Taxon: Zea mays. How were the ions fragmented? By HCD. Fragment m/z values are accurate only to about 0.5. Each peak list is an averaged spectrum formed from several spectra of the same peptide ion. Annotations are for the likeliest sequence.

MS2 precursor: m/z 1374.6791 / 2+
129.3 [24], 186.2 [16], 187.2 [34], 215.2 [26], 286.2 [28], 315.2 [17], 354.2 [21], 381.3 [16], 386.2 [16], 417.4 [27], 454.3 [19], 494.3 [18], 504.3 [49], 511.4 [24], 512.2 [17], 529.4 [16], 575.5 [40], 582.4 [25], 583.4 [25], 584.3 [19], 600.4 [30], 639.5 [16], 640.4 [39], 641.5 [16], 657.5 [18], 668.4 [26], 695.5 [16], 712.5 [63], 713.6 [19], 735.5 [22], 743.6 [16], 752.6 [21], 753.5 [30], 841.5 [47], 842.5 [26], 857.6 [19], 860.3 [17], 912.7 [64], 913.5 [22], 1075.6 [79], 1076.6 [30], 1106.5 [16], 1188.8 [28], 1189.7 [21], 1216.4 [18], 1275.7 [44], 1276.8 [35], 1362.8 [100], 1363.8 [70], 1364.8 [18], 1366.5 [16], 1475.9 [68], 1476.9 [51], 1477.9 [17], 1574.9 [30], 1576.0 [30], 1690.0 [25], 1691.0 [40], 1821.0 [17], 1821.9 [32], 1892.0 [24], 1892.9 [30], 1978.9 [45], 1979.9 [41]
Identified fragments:
* 129.3 = y1-18
* 187.2 = a2
* 215.2 = b2
* 286.2 = b3
* 417.4 = y4
* 504.3 = y5
* 511.4 = b5-18
* 529.4 = b5
* 575.5 = y6
* 582.4 = b6-18
* 583.4 = b6-17
* 600.4 = b6
* 639.5 = b7-18
* 640.4 = b7-17
* 641.5 = b7-17+i
* 657.5 = b7
* 695.5 = y7-17
* 712.5 = y7
* 713.6 = y7+i
* 752.6 = b8-18
* 753.5 = b8-17
* 841.5 = y8
* 842.5 = y8+i
* 857.6 = b9
* 912.7 = y9
* 913.5 = y9+i
* 1075.6 = y10
* 1076.6 = y10+i
* 1188.8 = y11
* 1189.7 = y11+i
* 1275.7 = y12
* 1276.8 = y12+i
* 1362.8 = y13
* 1363.8 = y13+i
* 1475.9 = y14
* 1476.9 = y14+i
* 1574.9 = y15
* 1576.0 = y15+i
* 1690.0 = y16
* 1821.0 = y17
* 1892.0 = y18
* 1892.9 = y18+i
* 1978.9 = y19
* 1979.9 = y19+i
First choice: TLAENAGLSAMDVISSLYAEHASGNVK
Conf.: 0.99
PTMs: none | Molecular formula: C117H190N32O42S | Explained intensity: 79% | Cleavages seen: 21 of 26